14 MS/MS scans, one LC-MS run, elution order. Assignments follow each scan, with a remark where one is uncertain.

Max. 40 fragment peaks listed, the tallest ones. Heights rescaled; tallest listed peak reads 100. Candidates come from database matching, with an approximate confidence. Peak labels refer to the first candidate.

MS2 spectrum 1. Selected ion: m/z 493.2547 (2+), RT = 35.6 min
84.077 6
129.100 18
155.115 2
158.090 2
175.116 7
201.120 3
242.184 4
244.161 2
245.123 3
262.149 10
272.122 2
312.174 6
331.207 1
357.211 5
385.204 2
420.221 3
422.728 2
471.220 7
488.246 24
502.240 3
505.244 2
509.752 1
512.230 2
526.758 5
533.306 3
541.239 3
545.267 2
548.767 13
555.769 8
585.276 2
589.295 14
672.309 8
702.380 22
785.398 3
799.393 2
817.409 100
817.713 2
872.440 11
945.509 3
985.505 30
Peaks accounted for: y1 at 175.116; y2 at 312.174; y5 at 585.276; y6 at 672.309; y7 at 785.398; b2 at 201.120; y1-NH3 at 158.090; precursor at 985.505
Sequence: ISLSGTDHR
Reliability: probable, 90%
Calculated mass: 984.4989 Da; Cleavages seen: 5 of 8

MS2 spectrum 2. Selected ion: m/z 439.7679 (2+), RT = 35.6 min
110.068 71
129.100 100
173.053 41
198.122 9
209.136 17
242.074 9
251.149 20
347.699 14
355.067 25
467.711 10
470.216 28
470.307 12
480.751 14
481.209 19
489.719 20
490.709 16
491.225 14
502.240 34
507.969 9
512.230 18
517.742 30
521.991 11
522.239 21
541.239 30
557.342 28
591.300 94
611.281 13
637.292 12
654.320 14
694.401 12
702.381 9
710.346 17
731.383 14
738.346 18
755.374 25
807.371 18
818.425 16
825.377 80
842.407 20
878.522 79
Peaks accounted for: y4 at 470.307; y5 at 557.342; y6 at 694.401; y6^2 at 347.699; precursor at 878.522
Sequence: AIHSPVVR
Reliability: probable, 90%
Calculated mass: 877.5134 Da; Cleavages seen: 3 of 7

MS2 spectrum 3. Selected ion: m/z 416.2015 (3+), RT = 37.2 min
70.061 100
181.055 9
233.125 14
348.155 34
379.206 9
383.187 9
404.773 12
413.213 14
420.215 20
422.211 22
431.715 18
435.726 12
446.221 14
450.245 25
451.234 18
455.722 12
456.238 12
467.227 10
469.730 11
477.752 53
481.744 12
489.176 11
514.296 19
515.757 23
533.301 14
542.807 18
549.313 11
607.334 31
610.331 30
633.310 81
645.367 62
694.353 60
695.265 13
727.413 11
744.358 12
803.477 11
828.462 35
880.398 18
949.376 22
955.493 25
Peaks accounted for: y3 at 379.206; y4 at 450.245; y5 at 549.313; y9^2 at 451.234; y10^2 at 515.757
Sequence: TDEGGTHVAGFR
Reliability: probable, 90%
Calculated mass: 1245.5738 Da; Cleavages seen: 5 of 11

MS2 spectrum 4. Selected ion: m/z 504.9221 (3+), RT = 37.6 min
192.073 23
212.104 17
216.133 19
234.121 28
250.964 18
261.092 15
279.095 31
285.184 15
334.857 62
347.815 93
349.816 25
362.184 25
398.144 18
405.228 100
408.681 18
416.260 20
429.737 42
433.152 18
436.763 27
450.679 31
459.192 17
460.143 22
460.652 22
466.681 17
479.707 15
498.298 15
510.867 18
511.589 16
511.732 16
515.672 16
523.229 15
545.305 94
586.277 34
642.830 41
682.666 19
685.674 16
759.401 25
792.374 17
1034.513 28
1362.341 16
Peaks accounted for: y7 at 792.374; y9 at 1034.513; y10^2 at 586.277; y11^2 at 642.830
Sequence: VEIHELGDEESKK
Reliability: probable, 90%
Calculated mass: 1511.7468 Da; Cleavages seen: 4 of 12

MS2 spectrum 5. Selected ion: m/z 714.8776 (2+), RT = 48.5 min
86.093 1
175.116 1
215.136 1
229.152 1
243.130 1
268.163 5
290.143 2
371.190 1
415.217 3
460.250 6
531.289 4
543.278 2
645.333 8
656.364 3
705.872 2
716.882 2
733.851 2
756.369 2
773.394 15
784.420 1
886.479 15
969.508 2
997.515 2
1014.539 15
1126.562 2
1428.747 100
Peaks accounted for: y1 at 175.116; y2 at 290.143; y4 at 460.250; y5 at 531.289; y6 at 645.333; y7 at 773.394; y8 at 886.479; y9 at 1014.539; b4 at 415.217; b5 at 543.278; b6 at 656.364; b7 at 784.420; b9 at 969.508; y7-NH3 at 756.369; y9-NH3 at 997.515; y10-NH3 at 1126.562; b3-H2O at 268.163; precursor-H2O^2 at 705.872; precursor at 1428.747; internal IEQ at 371.190
Sequence: ATIEQLQNAGIDR
Reliability: secure, 99%
Calculated mass: 1427.7369 Da; Cleavages seen: 8 of 12

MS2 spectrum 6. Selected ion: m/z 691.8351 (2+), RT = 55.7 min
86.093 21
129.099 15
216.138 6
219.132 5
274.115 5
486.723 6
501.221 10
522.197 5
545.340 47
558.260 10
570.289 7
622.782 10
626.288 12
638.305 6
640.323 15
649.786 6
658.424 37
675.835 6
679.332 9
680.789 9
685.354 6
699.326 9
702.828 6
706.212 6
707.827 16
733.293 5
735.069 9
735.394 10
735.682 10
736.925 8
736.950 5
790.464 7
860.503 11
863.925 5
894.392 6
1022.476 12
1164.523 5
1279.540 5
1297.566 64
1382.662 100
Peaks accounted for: y2 at 219.132; b10 at 1164.523; b11^2 at 626.288; precursor at 1382.662
Sequence: KIVNSFMDNDSI
Reliability: uncertain, 60%

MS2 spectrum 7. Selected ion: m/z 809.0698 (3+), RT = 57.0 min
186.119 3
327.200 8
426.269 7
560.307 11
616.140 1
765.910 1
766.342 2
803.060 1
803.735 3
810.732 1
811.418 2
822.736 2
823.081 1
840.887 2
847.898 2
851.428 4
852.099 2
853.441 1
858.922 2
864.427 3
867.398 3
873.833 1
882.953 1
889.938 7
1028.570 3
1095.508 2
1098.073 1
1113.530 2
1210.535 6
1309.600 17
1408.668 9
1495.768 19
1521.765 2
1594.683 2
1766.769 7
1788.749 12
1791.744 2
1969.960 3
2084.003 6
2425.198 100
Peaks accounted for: y10 at 1113.530; y19 at 1969.960; y20 at 2084.003; y10-H2O at 1095.508; precursor-H2O^3 at 803.060; precursor at 2425.198
Sequence: LDINGNDASLTVVSGTEALHNER
Reliability: uncertain, 60%

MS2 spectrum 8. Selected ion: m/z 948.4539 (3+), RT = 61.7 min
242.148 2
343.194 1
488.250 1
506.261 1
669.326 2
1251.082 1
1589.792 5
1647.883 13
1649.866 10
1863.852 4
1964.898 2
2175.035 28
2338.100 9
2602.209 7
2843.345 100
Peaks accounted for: y16 at 1863.852; y17 at 1964.898; y19 at 2175.035; y20 at 2338.100; y21^2 at 1251.082; y22 at 2602.209; b2 at 242.148; b3 at 343.194; b4 at 506.261; b5 at 669.326; b4-H2O at 488.250; precursor at 2843.345
Sequence: LQTYYPITPASDESTIMEEHNYIK
Reliability: probable, 90%
Calculated mass: 2842.3371 Da; Cleavages seen: 6 of 23

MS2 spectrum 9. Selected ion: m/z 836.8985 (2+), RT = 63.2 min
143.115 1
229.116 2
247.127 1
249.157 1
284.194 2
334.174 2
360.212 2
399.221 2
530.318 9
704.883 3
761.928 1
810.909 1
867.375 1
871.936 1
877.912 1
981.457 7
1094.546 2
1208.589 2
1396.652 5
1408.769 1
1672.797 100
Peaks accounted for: y9 at 981.457; y10 at 1094.546; y11 at 1208.589; y13 at 1396.652; precursor at 1672.797
Sequence: IYGMNLGFSEGDIEK
Reliability: probable, 90%
Calculated mass: 1671.7814 Da; Cleavages seen: 4 of 14

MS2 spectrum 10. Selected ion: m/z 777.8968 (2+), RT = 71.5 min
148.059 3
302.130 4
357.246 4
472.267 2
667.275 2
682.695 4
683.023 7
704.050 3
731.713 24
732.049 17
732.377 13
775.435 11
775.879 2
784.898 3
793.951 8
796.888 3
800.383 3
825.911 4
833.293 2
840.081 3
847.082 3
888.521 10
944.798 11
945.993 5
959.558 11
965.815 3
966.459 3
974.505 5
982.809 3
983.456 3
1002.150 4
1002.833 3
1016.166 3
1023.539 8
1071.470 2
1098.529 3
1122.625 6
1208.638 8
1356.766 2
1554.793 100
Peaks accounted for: y3 at 357.246; y7 at 775.435; y8 at 888.521; y9 at 959.558; y10 at 1122.625; b3 at 302.130; b6 at 667.275; precursor at 1554.793
Sequence: VSDMYAIGVFDPLK
Reliability: probable, 90%
Calculated mass: 1553.7800 Da; Cleavages seen: 6 of 13

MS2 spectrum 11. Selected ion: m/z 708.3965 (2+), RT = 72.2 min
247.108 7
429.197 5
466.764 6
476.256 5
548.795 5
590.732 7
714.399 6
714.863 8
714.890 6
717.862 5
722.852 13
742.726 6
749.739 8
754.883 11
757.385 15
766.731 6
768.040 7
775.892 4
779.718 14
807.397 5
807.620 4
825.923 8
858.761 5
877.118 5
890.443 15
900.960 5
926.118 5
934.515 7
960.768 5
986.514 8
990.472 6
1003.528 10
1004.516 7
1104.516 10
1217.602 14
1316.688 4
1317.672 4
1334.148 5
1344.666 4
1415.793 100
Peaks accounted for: y4 at 476.256; y8 at 890.443; y9 at 1003.528; precursor at 1415.793
Sequence: LISVLGDIEFGPR
Reliability: probable, 90%
Calculated mass: 1414.7820 Da; Cleavages seen: 3 of 12

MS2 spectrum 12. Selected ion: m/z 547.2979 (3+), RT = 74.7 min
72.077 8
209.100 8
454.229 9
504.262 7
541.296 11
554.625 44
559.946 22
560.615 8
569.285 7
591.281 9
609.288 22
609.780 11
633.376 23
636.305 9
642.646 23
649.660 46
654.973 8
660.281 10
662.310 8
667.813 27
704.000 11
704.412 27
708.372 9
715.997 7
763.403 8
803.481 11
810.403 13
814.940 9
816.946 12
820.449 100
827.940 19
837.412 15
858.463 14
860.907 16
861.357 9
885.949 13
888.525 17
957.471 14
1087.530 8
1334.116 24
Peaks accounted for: y5 at 633.376; y6 at 704.412; y7 at 803.481; b2 at 209.100; b7 at 708.372; b8 at 837.412; b10^2 at 504.262; precursor-H2O^3 at 541.296; precursor^2 at 820.449
Sequence: HALESAVEVATMILR
Reliability: probable, 90%
Calculated mass: 1638.8763 Da; Cleavages seen: 5 of 14

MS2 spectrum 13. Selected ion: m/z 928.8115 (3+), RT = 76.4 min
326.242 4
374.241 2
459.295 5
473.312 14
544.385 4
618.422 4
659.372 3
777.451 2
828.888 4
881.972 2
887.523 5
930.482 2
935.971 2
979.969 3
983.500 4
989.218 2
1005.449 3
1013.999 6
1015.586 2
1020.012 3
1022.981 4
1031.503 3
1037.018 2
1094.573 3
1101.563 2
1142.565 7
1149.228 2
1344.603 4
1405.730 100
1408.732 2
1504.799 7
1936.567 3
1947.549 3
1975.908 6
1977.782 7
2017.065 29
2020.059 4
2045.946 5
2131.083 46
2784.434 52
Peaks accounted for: y9 at 887.523; y10 at 1015.586; b13 at 1344.603; b17^2 at 828.888; precursor at 2784.434
Sequence: KAEGGVDPMEC(cam)VAIGAAIQGAVLTGEIK
Reliability: uncertain, 60%

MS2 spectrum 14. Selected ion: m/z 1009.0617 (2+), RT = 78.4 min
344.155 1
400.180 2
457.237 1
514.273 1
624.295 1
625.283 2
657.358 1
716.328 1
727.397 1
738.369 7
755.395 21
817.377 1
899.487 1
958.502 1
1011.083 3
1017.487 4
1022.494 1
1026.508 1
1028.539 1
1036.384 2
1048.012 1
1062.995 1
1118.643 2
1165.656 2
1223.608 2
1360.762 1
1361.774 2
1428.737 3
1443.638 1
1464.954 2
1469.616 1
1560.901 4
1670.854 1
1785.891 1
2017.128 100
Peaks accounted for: y10 at 1118.643; y12 at 1360.762; y14 at 1560.901; b3 at 344.155; b4 at 457.237; b6 at 657.358; b8 at 899.487; precursor at 2017.128; y12 iso1 at 1361.774
Sequence: TNQITVELSPLAVVLYEK
Reliability: uncertain, 60%

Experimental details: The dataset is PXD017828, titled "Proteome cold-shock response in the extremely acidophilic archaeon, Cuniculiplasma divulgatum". The sample analysed here came from Cuniculiplasma divulgatum. Recorded for this sample: strain: S5 (JCM 30642T); material: cells; medium: modified DSMZ medium 88. Proteolysis was carried out with trypsin.